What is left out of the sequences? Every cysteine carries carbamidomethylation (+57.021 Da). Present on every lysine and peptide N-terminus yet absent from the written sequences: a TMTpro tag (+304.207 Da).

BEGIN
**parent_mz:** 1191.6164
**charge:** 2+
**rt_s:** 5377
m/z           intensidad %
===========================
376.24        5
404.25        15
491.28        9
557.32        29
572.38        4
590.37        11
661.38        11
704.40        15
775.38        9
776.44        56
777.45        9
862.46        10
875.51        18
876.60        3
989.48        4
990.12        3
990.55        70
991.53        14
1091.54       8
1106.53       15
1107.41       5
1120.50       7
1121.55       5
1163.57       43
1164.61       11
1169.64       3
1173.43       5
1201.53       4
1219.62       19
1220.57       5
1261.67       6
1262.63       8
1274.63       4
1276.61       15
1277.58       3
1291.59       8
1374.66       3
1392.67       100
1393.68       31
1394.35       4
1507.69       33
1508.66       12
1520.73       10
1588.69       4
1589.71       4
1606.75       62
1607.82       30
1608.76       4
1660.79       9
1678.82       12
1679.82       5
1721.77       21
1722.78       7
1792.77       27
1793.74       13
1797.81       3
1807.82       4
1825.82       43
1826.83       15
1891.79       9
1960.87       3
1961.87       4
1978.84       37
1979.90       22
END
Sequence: VSVADVDTQGPFSAFPGIDR (high, 99%)
Formula: C100[13C]7H165N25[15N]2O34; Theoretical neutral mass: 2381.2188 Da; Explained intensity: 89%; Protein match: HutD-family protein (KY5_8115c, A0A291QNM6); Protein positions: 48-67; Residues the ladder does not order: P11-F12, P16-R20
Marked peaks:
557.32 → y5
704.40 → y6
775.38 → y7
862.46 → y8
1106.53 → y10
1163.57 → y11
1291.59 → y12
1392.67 → y13
1507.69 → y14
1606.75 → y15
1721.77 → y16
1792.77 → y17
1891.79 → y18
1978.84 → y19
990.12 → y19++
404.25 → b1
491.28 → b2
590.37 → b3
661.38 → b4
776.44 → b5
875.51 → b6
990.55 → b7
1091.54 → b8
1219.62 → b9
1276.61 → b10
1520.73 → b12
1678.82 → b14
1825.82 → b15
1274.63 → y12-NH3
1374.66 → y13-H2O
1588.69 → y15-H2O
1960.87 → y19-H2O
572.38 → b3-H2O
1201.53 → b9-H2O
1660.79 → b14-H2O
1807.82 → b15-H2O
376.24 → a1
1797.81 → a15
777.45 → b5 M+1
876.60 → b6 M+1
991.53 → b7 M+1
1107.41 → y10 M+1
1164.61 → y11 M+1
1220.57 → b9 M+1
1277.58 → b10 M+1
1393.68 → y13 M+1
1508.66 → y14 M+1
1679.82 → b14 M+1
1722.78 → y16 M+1
1793.74 → y17 M+1
1826.83 → b15 M+1

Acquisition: organism=Streptomyces formicae. Sample details: material: whole-cell biomass; medium: SFM agar; time: 5 days growth. enzyme=trypsin. Fragmentation: CID; instrument: Orbitrap Eclipse. Fragment m/z values are accurate only to about 0.5.